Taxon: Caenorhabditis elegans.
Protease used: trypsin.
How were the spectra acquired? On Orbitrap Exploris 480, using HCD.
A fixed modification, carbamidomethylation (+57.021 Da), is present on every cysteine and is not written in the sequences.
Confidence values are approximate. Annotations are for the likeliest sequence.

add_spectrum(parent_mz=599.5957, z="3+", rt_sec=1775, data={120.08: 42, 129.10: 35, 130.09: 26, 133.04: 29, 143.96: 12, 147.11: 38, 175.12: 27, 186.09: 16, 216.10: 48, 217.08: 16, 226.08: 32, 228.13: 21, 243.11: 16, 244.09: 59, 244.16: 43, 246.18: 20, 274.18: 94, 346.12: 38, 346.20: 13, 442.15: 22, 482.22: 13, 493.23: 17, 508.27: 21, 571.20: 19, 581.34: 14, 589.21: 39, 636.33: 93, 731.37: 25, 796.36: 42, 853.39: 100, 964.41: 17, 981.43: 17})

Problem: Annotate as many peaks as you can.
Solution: 120.08 (immonium F), 129.10 (y1-18), 130.09 (y1-17), 133.04 (immonium C(cam)), 147.11 (y1), 186.09 (int QG), 216.10 (a2), 217.08 (int ES), 226.08 (b2-18), 228.13 (int LN), 243.11 (int NQ), 244.09 (b2), 246.18 (y2), 346.12 (int ESE), 442.15 (b4-18), 482.22 (y9-18(2+)), 508.27 (y4), 571.20 (b5-18), 589.21 (b5), 636.33 (y6), 796.36 (y7), 853.39 (y8), 964.41 (y9-17), 981.43 (y9)

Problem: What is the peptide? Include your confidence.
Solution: NESEELNQGCGADFVK
ID confidence: confident

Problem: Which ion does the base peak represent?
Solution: The peak at m/z 853.39 is assigned to y8, which represents the last 8 residues (GCGADFVK), charge 1+.

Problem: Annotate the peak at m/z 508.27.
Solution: The ion y4 gives the peak at m/z 508.27; it corresponds to the last 4 residues (DFVK), charge 1+.

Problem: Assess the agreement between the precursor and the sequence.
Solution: From the calculated m/z, 599.5967, an error of -1.7 ppm follows.